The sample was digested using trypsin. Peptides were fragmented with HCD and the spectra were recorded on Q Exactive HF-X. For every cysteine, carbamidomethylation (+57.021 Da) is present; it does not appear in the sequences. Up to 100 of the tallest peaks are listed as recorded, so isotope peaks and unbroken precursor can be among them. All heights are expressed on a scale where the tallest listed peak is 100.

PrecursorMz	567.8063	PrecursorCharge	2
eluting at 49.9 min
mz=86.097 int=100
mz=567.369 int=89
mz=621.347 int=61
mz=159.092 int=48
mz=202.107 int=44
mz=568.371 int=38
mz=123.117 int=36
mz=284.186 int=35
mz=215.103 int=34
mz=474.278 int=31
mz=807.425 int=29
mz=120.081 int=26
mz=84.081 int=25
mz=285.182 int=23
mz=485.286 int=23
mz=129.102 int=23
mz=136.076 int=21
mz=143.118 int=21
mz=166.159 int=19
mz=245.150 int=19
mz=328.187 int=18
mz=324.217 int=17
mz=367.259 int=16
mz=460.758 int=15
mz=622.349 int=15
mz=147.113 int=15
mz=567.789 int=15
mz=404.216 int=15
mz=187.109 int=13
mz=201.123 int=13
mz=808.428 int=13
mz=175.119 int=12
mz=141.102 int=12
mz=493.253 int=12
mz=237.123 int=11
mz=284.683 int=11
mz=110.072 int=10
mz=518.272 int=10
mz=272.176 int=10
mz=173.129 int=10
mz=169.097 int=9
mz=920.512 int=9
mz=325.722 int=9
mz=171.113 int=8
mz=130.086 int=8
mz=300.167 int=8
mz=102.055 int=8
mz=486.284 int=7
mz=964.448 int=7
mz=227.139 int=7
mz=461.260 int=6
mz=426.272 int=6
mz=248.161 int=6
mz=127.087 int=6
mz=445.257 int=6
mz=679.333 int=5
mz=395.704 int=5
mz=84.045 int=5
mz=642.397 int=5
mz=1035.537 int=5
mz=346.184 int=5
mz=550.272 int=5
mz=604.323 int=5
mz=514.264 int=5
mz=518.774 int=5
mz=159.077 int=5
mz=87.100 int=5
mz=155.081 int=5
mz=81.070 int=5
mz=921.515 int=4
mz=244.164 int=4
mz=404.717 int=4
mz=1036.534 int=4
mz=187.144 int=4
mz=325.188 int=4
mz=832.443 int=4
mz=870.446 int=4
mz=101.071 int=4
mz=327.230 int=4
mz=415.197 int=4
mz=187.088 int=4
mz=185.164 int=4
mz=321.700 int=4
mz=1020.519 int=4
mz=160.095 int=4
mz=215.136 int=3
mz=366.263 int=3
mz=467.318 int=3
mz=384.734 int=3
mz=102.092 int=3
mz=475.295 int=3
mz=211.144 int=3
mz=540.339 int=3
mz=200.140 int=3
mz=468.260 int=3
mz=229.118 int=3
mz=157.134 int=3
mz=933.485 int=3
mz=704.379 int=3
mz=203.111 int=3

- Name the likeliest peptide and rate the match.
  * VDLWFGNRK: 99%

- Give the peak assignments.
  K-NH3 immonium = 84.081; L/I immonium = 86.097; L/I immonium isotope = 87.100; F immonium = 120.081; y1-H2O = 129.102; y1-NH3 = 130.086; y1 = 147.113; W immonium = 159.092; W immonium isotope = 160.095; a2 = 187.109; int(DL-CO) = 201.123; b2 = 215.103; int(DL) = 229.118; b3 = 328.187; y6-NH3^2+ = 395.704; y6^2+ = 404.216; y6^2+ isotope = 404.717; int(DLW) = 415.197; y7^2+ = 460.758; y7^2+ isotope = 461.260; y4 = 474.278; b4 = 514.264; y8^2+ = 518.272; y8^2+ isotope = 518.774; y5-NH3 = 604.323; y5 = 621.347; y5 isotope = 622.349; y6 = 807.425; y6 isotope = 808.428; y7 = 920.512; y7 isotope = 921.515; y8 = 1035.537; y8 isotope = 1036.534

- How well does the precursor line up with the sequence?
  Calculated m/z 567.8064 implies an error of -0.1 ppm.